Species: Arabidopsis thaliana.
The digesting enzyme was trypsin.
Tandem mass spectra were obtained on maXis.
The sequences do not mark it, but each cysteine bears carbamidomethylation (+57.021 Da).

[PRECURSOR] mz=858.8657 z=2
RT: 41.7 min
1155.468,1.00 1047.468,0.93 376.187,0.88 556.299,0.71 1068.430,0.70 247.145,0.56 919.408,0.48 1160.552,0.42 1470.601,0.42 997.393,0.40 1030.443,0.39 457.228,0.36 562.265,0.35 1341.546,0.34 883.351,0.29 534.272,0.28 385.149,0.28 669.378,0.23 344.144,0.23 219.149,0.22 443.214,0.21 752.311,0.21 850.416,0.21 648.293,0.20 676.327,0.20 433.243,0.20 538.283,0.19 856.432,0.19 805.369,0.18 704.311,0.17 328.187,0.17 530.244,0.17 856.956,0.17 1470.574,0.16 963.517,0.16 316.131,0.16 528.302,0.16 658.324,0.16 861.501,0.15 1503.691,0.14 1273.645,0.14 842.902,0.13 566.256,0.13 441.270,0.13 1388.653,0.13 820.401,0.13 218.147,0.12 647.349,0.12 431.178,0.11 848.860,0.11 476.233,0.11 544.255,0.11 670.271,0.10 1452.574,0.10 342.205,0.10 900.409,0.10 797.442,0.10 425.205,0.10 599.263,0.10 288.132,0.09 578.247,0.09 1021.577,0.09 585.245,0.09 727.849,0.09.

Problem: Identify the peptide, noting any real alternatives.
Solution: FVEWSANMM(+15.99)EEEAK - confident, 98%

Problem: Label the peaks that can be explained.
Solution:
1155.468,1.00 [y(10)+] 1047.468,0.93 [?] 376.187,0.88 [b(3)+] 556.299,0.71 [?] 1068.430,0.70 [y(9)+] 247.145,0.56 [b(2)+] 919.408,0.48 [?] 1160.552,0.42 [?] 1470.601,0.42 [y(12)+] 997.393,0.40 [y(8)+] 1030.443,0.39 [?] 457.228,0.36 [?] 562.265,0.35 [b(4)+] 1341.546,0.34 [y(11)+] 883.351,0.29 [y(7)+] 534.272,0.28 [a(4)+] 385.149,0.28 [?] 669.378,0.23 [?] 344.144,0.23 [?] 219.149,0.22 [a(2)+] 443.214,0.21 [?] 752.311,0.21 [y(6)+] 850.416,0.21 [?] 648.293,0.20 [?] 676.327,0.20 [?] 433.243,0.20 [?] 538.283,0.19 [?] 856.432,0.19 [?] 805.369,0.18 [?] 704.311,0.17 [?] 328.187,0.17 [?] 530.244,0.17 [?] 856.956,0.17 [?] 1470.574,0.16 [?] 963.517,0.16 [?] 316.131,0.16 [?] 528.302,0.16 [?] 658.324,0.16 [?] 861.501,0.15 [?] 1503.691,0.14 [?] 1273.645,0.14 [?] 842.902,0.13 [?] 566.256,0.13 [?] 441.270,0.13 [?] 1388.653,0.13 [?] 820.401,0.13 [?] 218.147,0.12 [y(2)+] 647.349,0.12 [?] 431.178,0.11 [?] 848.860,0.11 [?] 476.233,0.11 [y(4)+] 544.255,0.11 [b(4)-H2O+] 670.271,0.10 [?] 1452.574,0.10 [y(12)-H2O+] 342.205,0.10 [?] 900.409,0.10 [?] 797.442,0.10 [?] 425.205,0.10 [?] 599.263,0.10 [?] 288.132,0.09 [?] 578.247,0.09 [?] 1021.577,0.09 [?] 585.245,0.09 [?] 727.849,0.09 [?].
Likely interfering peptide: VLDDLIQNENETANK (2+), giving b(3)+ 328.187, y(4)+ 433.243, b(4)+ 443.214, b(5)+ 556.299, b(6)+ 669.378, y(6)+ 676.327, b(7)+ 797.442, y(7)+ 805.369, y(8)+ 919.408, y(9)+ 1047.468, y(10)+ 1160.552, y(12)+ 1388.653, y(13)+ 1503.691